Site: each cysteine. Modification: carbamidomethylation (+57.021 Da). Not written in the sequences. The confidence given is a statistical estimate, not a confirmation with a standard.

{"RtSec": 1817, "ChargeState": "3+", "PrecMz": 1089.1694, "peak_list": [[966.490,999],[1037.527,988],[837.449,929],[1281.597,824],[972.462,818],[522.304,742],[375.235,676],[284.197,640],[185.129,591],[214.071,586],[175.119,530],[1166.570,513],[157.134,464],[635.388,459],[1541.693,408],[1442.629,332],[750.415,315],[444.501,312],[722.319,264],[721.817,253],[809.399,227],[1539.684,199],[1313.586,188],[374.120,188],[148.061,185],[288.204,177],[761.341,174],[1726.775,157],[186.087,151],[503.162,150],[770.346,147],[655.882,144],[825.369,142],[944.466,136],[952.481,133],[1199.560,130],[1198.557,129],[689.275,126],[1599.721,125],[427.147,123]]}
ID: KALVLDCHYPEDEVGQ[+0.9840]EDEAESDIFSIR
Probability correct: 65%
Other candidates: KALVLDCHYPEDEVGQEDEAESDIFSIR selected as M+1, 20%
Taxon: Homo sapiens
Observed mass: 3264.486 Da
Fragment annotation for the first candidate:
  175.119 y1
  288.204 y2
  375.235 y3
  522.304 y4
  635.388 y5
  750.415 y6
  837.449 y7
  966.490 y8
  1037.527 y9
  1166.570 y10
  1281.597 y11
  1539.684 y13
  770.346 y13++
  761.341 y13-H2O++
  157.134 int(AL-CO)
  185.129 int(AL)
  284.197 int(ALV)
  374.120 int(EDE)
  503.162 int(Q[+0.9840]EDE)

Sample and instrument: Organism(s): Homo sapiens. The sample: clinical group: histologically normal; time: fetal; material: ovary; extract: basic reversed-phase peptide fractionation; method: basic reversed-phase fractionation, LTQ Orbitrap Velos; fraction: 05. Proteolysis: trypsin. Which fragmentation method? HCD.